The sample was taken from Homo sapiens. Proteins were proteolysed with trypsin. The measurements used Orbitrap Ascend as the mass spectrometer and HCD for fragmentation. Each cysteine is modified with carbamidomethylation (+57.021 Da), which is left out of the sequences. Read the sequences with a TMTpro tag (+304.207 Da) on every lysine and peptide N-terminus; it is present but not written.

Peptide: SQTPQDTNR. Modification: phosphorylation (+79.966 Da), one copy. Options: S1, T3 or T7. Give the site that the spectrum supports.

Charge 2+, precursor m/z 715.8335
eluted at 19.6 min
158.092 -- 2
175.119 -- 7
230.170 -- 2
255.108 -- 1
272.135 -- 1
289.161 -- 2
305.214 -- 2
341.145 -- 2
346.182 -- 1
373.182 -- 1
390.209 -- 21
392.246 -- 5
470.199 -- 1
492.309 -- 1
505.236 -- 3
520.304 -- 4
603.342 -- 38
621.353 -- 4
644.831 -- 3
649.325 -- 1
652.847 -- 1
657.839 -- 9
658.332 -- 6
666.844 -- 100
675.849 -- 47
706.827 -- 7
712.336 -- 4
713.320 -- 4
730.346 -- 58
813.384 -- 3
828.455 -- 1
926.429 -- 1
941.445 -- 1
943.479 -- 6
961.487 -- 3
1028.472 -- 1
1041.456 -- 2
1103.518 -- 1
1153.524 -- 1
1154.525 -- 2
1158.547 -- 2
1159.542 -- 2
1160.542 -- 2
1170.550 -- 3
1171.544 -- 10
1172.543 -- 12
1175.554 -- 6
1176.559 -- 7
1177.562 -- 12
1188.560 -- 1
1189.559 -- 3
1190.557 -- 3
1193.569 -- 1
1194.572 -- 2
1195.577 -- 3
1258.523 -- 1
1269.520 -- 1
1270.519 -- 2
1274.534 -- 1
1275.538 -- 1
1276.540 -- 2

The ion evidence from b1 at 392.246 and b2 at 520.304 matches a modified T3 and not a modification on S1. The observation of y3 at 390.209, y4 at 505.236 and y6 at 730.346 is consistent with T3 and inconsistent with T7. Site = T3; peptide = SQT[Phospho]PQDTNR.

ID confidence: 0.99
Ions assigned:
* 158.09 = y1-NH3
* 175.12 = y1
* 272.14 = y2-NH3
* 289.16 = y2
* 305.21 = cleaved tag
* 341.15 = PQD internal
* 373.18 = y3-NH3
* 390.21 = y3
* 392.25 = b1
* 492.31 = a2
* 505.24 = y4
* 520.30 = b2
* 603.34 = b3-H3PO4
* 666.84 = precursor-H3PO4++
* 706.83 = precursor-H2O++
* 712.34 = y6-H2O
* 713.32 = y6-NH3
* 730.35 = y6
* 813.38 = y7-H3PO4
* 828.46 = b5-H3PO4
* 926.43 = b5
* 941.45 = y8-H3PO4
* 943.48 = b6-H3PO4
* 1041.46 = b6